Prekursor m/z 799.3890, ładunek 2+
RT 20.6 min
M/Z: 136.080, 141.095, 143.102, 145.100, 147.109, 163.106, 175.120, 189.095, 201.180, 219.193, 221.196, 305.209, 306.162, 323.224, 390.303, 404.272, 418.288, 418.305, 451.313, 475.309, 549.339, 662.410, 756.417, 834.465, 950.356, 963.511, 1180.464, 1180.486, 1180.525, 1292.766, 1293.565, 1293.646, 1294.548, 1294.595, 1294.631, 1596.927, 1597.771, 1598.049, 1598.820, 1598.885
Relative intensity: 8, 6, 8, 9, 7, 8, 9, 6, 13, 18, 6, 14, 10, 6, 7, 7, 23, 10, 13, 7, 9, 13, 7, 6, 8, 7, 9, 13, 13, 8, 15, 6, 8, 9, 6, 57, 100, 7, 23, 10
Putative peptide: (+304.21)-IMVGEEAEEMR - 0.90
Chemical formula: C59[13C]7H112N17[15N]O23S2 | Theoretical neutral mass: 1596.7794 Da | Bonds covered: 6 of 10 | Measured neutral mass: 1596.763 Da
Ion assignments: 175.120 (y1), 306.162 (y2), 390.303 (a1), 418.305 (b1), 549.339 (b2), 834.465 (b5), 963.511 (b6), 1180.486 (y10)

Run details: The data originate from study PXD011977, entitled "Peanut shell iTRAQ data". Origin (species): Arachis hypogaea. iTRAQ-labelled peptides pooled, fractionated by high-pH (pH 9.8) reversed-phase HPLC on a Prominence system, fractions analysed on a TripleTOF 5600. Sample conditions: run type: fraction series; material: shell; extract: high-pH reversed-phase peptide fraction; itraq channels: mixed treatment conditions. Peptides were produced with trypsin as the protease. The mass spectrometer used for acquisition was TripleTOF 5600.